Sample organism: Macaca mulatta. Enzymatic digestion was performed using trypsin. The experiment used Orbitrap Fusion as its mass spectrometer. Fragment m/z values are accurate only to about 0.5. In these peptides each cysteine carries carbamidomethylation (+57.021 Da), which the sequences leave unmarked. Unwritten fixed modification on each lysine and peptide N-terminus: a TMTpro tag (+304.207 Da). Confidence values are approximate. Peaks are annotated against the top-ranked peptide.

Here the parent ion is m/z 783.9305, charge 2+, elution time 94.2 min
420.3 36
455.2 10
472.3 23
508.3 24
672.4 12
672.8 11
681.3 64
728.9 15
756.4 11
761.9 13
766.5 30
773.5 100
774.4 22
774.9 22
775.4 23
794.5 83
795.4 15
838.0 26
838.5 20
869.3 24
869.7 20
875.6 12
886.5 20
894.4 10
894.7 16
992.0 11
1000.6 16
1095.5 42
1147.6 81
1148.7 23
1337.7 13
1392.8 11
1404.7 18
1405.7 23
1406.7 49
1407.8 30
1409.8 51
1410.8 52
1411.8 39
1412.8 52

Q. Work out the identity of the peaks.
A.
m/z 420.3: b1
m/z 455.2: y4-17
m/z 472.3: y4
m/z 681.3: b3
m/z 756.4: y7-17
m/z 766.5: a4
m/z 773.5: y7
m/z 774.4: y7 iso1
m/z 774.9: parent-18^2+
m/z 794.5: b4
m/z 795.4: b4 iso1
m/z 886.5: y8
m/z 1000.6: y9
m/z 1095.5: b7
m/z 1147.6: y10
m/z 1148.7: y10 iso1
m/z 1392.8: b10

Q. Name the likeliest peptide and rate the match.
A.
#1 DFNIPGFPTVR	firm, 99%

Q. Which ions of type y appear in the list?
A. y4, y7, y8, y9 and y10.

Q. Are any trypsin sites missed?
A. None present.